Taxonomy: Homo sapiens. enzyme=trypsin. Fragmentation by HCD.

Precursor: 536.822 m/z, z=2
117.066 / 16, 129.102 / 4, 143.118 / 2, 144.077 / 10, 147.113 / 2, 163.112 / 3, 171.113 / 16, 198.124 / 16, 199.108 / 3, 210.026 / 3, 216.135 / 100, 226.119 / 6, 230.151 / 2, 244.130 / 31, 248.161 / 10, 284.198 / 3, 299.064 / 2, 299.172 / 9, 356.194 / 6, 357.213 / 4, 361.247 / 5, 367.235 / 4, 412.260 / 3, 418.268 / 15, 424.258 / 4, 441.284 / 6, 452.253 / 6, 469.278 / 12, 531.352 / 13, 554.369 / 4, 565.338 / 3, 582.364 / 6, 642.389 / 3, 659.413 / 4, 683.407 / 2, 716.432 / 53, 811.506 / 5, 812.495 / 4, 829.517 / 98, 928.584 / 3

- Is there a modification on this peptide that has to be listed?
  No.

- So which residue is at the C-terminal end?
  K, that is, lysine.

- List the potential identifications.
  ATALGLNALTK (confidence 0.99)

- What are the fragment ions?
  y1 +K 147.113
y2 +T 248.161
y3 +L 361.247
y6 +LNA 659.413
y7 +G 716.432
y8 +L 829.517
b3 +ATA 244.130
b4 +L 357.213
y1-H2O 129.102
y2-H2O 230.151
y6-NH3 642.389
y8-H2O 811.506
y8-NH3 812.495
b3-H2O 226.119
a3 216.135
int(LG-CO) 143.118
int(LG) 171.113
int(LGL) 284.198
int(LNA) 299.172
int(GLNA) 356.194
int(LNAL) 412.260

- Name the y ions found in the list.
  y1, y2, y3, y6, y7 and y8.

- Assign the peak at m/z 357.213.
  The peak at m/z 357.213 comes from b4, that is, the first 4 residues (ATAL), charge 1+.

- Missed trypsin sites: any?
  None present.